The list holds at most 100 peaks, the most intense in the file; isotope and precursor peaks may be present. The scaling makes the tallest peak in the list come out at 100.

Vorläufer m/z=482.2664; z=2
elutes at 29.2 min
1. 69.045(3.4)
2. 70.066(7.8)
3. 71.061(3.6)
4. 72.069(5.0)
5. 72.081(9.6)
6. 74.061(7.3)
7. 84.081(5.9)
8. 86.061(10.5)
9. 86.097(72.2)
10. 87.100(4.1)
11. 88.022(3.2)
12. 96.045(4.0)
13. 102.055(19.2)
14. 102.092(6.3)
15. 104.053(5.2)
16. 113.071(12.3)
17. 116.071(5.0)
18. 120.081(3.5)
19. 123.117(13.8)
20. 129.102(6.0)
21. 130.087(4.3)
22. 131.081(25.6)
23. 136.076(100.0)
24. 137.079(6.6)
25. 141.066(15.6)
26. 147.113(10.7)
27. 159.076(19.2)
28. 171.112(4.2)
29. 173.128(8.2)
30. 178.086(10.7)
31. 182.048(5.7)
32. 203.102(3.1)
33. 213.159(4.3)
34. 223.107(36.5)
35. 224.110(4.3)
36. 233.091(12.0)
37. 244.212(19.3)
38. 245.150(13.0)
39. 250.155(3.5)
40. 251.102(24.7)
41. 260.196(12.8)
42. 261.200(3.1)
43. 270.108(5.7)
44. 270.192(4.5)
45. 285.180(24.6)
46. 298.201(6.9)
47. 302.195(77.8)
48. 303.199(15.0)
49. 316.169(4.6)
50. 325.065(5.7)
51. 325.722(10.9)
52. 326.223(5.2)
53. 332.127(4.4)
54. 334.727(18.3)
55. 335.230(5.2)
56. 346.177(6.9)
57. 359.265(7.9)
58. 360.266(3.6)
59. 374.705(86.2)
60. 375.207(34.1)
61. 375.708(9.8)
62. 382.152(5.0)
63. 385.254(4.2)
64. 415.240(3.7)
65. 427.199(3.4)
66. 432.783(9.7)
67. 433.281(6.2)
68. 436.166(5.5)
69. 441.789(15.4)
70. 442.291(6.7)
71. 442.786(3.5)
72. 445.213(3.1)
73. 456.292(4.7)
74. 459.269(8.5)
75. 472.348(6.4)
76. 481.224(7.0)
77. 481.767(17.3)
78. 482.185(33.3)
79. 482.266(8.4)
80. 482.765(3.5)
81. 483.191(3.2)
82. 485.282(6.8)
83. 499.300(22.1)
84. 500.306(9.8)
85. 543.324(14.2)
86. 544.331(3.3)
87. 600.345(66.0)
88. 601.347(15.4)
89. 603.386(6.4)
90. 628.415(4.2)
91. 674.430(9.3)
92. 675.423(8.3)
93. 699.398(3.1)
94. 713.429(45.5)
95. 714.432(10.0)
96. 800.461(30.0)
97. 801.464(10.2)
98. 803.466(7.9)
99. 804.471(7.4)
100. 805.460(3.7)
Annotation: 116.071 y1 +P, 385.254 y3 +LR, 456.292 y4 +A, 543.324 y5 +S, 600.345 y6 +G, 713.429 y7 +L, 800.461 y8 +S, 251.102 b2 +YS, 233.091 b2-H2O, 346.177 b3-H2O, 223.107 a2, 482.266 precursor^2+, 70.066 immonium P, 86.097 immonium L/I, 136.076 immonium Y, 87.100 immonium L/I isotope, 137.079 immonium Y isotope, 224.110 a2 isotope, 482.765 precursor^2+ isotope, 544.331 y5 isotope, 601.347 y6 isotope, 714.432 y7 isotope, 801.464 y8 isotope
What it could be:
- YSLGSALRP 99%
Mods: none
Chemical formula: C43H70N12O13
Precursor error: -0.3 ppm
Share of listed intensity explained: 37%
Cleavages seen: 7 of 8
Source protein: Vimentin (VIM, P08670)
Measured neutral mass: 962.518 Da
Stretches of unproven order: L7-R8

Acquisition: organism=Homo sapiens. Experimental condition: material: kidney tumour tissue; clinical group: renal cell carcinoma; extract: HLA class I immunopeptides (W6/32 immunoprecipitation); fraction: 3. No protease was used to prepare these peptides. Measured on Q Exactive HF.